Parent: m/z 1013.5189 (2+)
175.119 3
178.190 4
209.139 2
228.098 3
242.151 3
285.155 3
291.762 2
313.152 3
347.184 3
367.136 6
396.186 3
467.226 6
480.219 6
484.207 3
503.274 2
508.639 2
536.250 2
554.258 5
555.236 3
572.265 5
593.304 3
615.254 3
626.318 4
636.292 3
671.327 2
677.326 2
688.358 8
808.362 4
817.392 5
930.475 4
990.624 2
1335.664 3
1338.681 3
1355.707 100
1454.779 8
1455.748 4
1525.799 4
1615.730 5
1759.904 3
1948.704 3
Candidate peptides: {"S[Formyl]TGLNAVPSQILEGQWAAR": 0.15, "ST[Formyl]GLNAVPSQILEGQWAAR": 0.05, "[Formyl]-STGLNAVPSQILEGQWAAR": 0.05}
The fragments leave the site open.
Fragment assignments, assuming the first:
175.119 3 y(1)
178.190 4 none
209.139 2 none
228.098 3 none
242.151 3 internal QI
285.155 3 internal GLN
291.762 2 none
313.152 3 internal PSQ
347.184 3 none
367.136 6 none
396.186 3 none
467.226 6 none
480.219 6 none
484.207 3 b(5)-NH3
503.274 2 y(4)
508.639 2 none
536.250 2 none
554.258 5 b(6)-H2O
555.236 3 b(6)-NH3
572.265 5 b(6)
593.304 3 none
615.254 3 none
626.318 4 none
636.292 3 none
671.327 2 b(7)
677.326 2 none
688.358 8 y(6)
808.362 4 none
817.392 5 y(7)
930.475 4 y(8)
990.624 2 none
1335.664 3 none
1338.681 3 b(13)
1355.707 100 y(12)
1454.779 8 y(13)
1455.748 4 none
1525.799 4 y(14)
1615.730 5 none
1759.904 3 none
1948.704 3 none

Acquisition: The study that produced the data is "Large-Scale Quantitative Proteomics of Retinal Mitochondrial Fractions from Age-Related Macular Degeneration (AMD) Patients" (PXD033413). Sampled organism(s): Homo sapiens. Conditions of this sample: material: retinal pigment epithelium, organelle-enriched fraction; clinical group: early AMD (Minnesota Grading System stage 2). Digestion protease: trypsin. Measurements were performed with Orbitrap Fusion Lumos as the instrument.